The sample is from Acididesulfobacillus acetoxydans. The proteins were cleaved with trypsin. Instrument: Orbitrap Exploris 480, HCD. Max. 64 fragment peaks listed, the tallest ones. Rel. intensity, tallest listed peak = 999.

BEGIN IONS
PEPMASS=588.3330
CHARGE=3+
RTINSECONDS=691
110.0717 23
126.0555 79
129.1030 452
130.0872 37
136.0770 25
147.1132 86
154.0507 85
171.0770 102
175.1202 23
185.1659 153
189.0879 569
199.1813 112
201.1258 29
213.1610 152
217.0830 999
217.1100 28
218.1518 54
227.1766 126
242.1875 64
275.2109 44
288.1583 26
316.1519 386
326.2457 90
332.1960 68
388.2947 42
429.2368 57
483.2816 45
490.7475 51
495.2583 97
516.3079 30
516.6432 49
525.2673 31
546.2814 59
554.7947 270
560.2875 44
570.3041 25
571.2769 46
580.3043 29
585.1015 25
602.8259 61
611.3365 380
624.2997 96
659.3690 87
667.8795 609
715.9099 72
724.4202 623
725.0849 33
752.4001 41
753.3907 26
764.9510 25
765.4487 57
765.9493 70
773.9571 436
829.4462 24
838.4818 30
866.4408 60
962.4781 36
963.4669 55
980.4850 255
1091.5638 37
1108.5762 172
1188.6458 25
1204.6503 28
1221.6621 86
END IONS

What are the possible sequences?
{"SEVILIKNNKEYNAK": "99%"}

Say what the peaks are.
129.10,y1-H2O+
130.09,y1-NH3+
136.08,Y immonium
147.11,y1+
185.17,int VI-CO
189.09,a2+
199.18,int IL-CO
201.13,y2-NH3+
213.16,int VI
217.08,b2+
218.15,y2+
227.18,int IL
242.19,int IK
288.16,a3+
316.15,b3+
326.25,int VIL
332.20,y3+
429.24,b4+
483.28,y12+++
490.75,y8++
495.26,y4+
516.31,y13+++
516.64,y13+++ M+1
546.28,y9-NH3++
554.79,y9++
602.83,y10-NH3++
611.34,y10++
624.30,y5+
659.37,y11-NH3++
667.88,y11++
715.91,y12-NH3++
724.42,y12++
752.40,y6+
764.95,y13-H2O++
765.45,y13-NH3++
765.95,y13-NH3++ M+1
773.96,y13++
838.48,y14++
866.44,y7+
962.48,y8-H2O+
963.47,y8-NH3+
980.49,y8+
1091.56,y9-NH3+
1108.58,y9+
1204.65,y10-NH3+
1221.66,y10+